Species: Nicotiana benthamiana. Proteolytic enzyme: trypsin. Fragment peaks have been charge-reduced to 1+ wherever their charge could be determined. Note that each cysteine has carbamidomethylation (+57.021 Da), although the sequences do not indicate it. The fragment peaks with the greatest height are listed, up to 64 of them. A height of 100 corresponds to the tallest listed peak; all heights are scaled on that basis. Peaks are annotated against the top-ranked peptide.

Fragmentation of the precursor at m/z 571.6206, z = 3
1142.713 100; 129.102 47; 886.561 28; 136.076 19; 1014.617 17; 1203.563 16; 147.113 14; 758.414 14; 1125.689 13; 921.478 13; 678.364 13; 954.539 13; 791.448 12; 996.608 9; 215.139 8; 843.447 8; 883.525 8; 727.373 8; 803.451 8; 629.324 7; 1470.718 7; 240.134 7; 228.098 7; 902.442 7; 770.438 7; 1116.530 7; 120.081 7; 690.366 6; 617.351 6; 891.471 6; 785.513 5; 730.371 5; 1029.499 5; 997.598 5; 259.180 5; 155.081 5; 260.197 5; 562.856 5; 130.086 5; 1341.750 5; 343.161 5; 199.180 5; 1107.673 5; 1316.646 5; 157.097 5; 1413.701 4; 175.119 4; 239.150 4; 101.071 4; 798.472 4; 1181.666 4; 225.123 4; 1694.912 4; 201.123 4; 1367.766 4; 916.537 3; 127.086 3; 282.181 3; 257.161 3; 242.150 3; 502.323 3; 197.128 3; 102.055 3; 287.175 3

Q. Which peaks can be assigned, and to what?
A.
* 136.076 = imm(Y)
* 1203.563 = y10
* 215.139 = a2
* 1470.718 = y13
* 1116.530 = y9
* 120.081 = imm(F)
* 1029.499 = y8
* 1316.646 = y11
* 1413.701 = y12
* 175.119 = y1
* 225.123 = b2-18
* 102.055 = a1

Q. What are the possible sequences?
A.
* ELGPLSSDAFETYKR (confidence 99%)

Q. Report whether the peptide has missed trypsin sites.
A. It contains 1, located after K14.

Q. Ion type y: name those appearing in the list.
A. y1, y8, y9, y10, y11, y12 and y13.